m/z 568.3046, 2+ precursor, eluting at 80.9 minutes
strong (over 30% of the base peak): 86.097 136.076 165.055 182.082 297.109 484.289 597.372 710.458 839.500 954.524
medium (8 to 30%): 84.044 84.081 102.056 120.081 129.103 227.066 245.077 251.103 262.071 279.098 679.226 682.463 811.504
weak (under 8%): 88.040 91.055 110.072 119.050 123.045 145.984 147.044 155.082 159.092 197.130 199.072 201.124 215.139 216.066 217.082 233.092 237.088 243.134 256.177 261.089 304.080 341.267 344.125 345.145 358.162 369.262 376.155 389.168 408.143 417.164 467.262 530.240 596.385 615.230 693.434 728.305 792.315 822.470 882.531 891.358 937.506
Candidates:
  RVLDILEDY, confident
Modifications: none
Molecular formula: C51H82N12O17
Error: +2.3 ppm
Explained intensity: 80%
Backbone bonds with an ion: 7 of 8
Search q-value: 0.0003
Protein's organism: Homo sapiens
Measured neutral mass: 1134.595 Da
Peaks accounted for: 182.08 y1, 297.11 y2, 256.18 b2, 369.26 b3, 484.29 b4, 597.37 b5, 710.46 b6, 839.50 b7, 954.52 b8, 279.10 y2-H2O, 408.14 y3-H2O, 467.26 b4-NH3, 693.43 b6-NH3, 822.47 b7-NH3, 937.51 b8-NH3, 341.27 a3, 682.46 a6, 811.50 a7, 215.14 LE-CO internal, 217.08 ED-CO internal, 227.07 ED-H2O internal, 243.13 LE internal, 245.08 ED internal, 358.16 LED internal, 84.04 imm. E-H2O, 86.10 imm. L/I, 88.04 imm. D, 102.06 imm. E, 136.08 imm. Y

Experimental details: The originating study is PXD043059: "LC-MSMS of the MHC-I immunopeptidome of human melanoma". The sample was sourced from Homo sapiens. Sample details: extract: MHC class I immunoprecipitated peptides. Keep in mind that nobody digested this sample with a protease before measuring it. Mass spectrometer used: orbitrap.